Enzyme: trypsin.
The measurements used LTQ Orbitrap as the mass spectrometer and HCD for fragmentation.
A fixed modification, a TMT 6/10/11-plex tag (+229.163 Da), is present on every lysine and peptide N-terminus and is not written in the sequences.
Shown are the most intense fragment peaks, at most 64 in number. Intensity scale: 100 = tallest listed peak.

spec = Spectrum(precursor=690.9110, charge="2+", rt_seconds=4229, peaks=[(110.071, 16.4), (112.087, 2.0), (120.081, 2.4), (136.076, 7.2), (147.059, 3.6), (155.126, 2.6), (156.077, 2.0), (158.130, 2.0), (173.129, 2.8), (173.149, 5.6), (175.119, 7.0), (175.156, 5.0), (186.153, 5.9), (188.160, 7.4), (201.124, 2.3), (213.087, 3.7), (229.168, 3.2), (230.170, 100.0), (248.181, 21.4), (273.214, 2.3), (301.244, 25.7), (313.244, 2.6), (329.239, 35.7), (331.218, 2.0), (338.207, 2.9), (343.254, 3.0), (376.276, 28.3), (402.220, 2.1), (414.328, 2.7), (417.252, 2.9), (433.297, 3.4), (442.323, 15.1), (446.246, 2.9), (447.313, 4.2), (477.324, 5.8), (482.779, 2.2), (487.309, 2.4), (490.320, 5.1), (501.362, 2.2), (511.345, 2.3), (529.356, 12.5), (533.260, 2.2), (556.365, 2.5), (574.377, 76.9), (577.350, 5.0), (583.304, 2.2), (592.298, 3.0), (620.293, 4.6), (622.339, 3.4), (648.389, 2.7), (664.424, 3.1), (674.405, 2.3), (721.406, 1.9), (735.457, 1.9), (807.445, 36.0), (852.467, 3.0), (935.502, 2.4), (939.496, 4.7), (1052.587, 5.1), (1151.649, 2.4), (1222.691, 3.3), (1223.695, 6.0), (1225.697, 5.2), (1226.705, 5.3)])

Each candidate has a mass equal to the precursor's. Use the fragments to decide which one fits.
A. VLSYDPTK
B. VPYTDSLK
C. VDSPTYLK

A; VLSYDPTK. The b and y ion matches total 10 for A, 3 for B and 3 for C.

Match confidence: high
Annotated peaks: {"376.276": "y1", "477.324": "y2", "574.377": "y3", "852.467": "y5", "939.496": "y6", "1052.587": "y7", "329.239": "b1", "442.323": "b2", "529.356": "b3", "807.445": "b5", "556.365": "y3-H2O", "511.345": "b3-H2O", "674.405": "b4-H2O", "301.244": "a1", "414.328": "a2", "501.362": "a3", "173.129": "internal LS-CO", "201.124": "internal LS", "213.087": "internal DP", "136.076": "imm. Y", "230.170": "tag ion"}